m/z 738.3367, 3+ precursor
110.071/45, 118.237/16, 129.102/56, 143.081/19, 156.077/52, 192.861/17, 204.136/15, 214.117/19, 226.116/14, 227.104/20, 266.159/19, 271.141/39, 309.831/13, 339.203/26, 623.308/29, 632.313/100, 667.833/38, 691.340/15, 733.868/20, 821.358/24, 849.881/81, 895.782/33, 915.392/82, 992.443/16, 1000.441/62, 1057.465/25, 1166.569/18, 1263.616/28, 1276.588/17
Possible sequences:
1. VNGLMGTSSDRNDMEMEAKK, 90%
Chemical formula: C87H149N27O34S3 | Monoisotopic mass: 2211.9922 Da | Error: -1.8 ppm | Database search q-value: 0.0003 | From protein: Phosphomethylpyrimidine synthase (CPZ25_011280, A0A4V1GM33) | Protein positions: 63-82 | Organism: Eubacterium maltosivorans | Order not fixed by the main ion series: T7-K20
Peaks accounted for:
110.071/45 (?), 118.237/16 (?), 129.102/56 (y1-H2O), 143.081/19 (?), 156.077/52 (?), 192.861/17 (?), 204.136/15 (?), 214.117/19 (b2), 226.116/14 (?), 227.104/20 (?), 266.159/19 (?), 271.141/39 (b3), 309.831/13 (?), 339.203/26 (?), 623.308/29 (?), 632.313/100 (?), 667.833/38 (?), 691.340/15 (?), 733.868/20 (?), 821.358/24 (y14^2), 849.881/81 (y15^2), 895.782/33 (?), 915.392/82 (y16^2), 992.443/16 (?), 1000.441/62 (y18^2), 1057.465/25 (y19^2), 1166.569/18 (?), 1263.616/28 (?), 1276.588/17 (?)

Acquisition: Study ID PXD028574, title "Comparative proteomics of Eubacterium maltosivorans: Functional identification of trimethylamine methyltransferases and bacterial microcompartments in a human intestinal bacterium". Sampled organism(s): Eubacterium maltosivorans. Sample conditions: material: cells; medium: basal medium with 2.5 g/L peptone and 2.5 g/L yeast extract; treatment: carnitine; dose: 20 mM; time: late exponential phase. Digested with trypsin. Precursors were fragmented using HCD; instrument: Orbitrap Exploris 480.